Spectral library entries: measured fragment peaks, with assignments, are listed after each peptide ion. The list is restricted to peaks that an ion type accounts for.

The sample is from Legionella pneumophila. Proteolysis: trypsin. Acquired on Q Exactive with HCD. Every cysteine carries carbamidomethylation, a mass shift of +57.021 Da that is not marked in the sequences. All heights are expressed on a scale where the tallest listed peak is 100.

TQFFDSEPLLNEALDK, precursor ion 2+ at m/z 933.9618
101.071, 6 <immonium Q>
120.081, 24 <immonium F>
129.102, 7 <y1-H2O>
147.113, 6 <y1>
157.134, 4 <int. AL-CO>
185.128, 5 <int. AL>
212.103, 4 <b2-H2O>
213.087, 4 <b2-NH3>
230.114, 100 <b2>
262.140, 9 <y2>
267.149, 10 <int. FF-CO>
295.144, 6 <int. FF>
375.224, 5 <y3>
377.182, 30 <b3>
410.170, 8 <int. FFD>
446.261, 7 <y4>
575.304, 7 <y5>
639.278, 4 <b5>
689.347, 17 <y6>
802.431, 10 <y7>
1012.568, 68 <y9>
1141.608, 6 <y10>
1228.641, 14 <y11>
1343.670, 13 <y12>
1490.738, 13 <y13>
1637.804, 14 <y14>
Match confidence: 99%

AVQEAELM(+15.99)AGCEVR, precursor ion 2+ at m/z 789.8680
101.071, 49 <immonium Q>
143.118, 89 <a2>
171.113, 40 <b2>
175.119, 39 <y1>
258.109, 55 <int. QE>
274.187, 21 <y2>
299.171, 22 <b3>
329.146, 16 <int. QEA>
411.188, 9 <b4-NH3>
428.215, 14 <b4>
499.251, 23 <b5>
563.260, 15 <y4>
620.282, 42 <y5>
691.319, 100 <y6>
695.809, 19 <y12-H2O^2+>
774.357, 41 <y7-CH4SO>
838.355, 58 <y7>
887.440, 22 <y8-CH4SO>
951.440, 64 <y8>
1016.484, 20 <y9-CH4SO>
1080.483, 43 <y9>
1087.519, 24 <y10-CH4SO>
1151.520, 56 <y10>
1216.558, 19 <y11-CH4SO>
1280.563, 43 <y11>
1391.591, 17 <y12-NH3>
Match confidence: 99%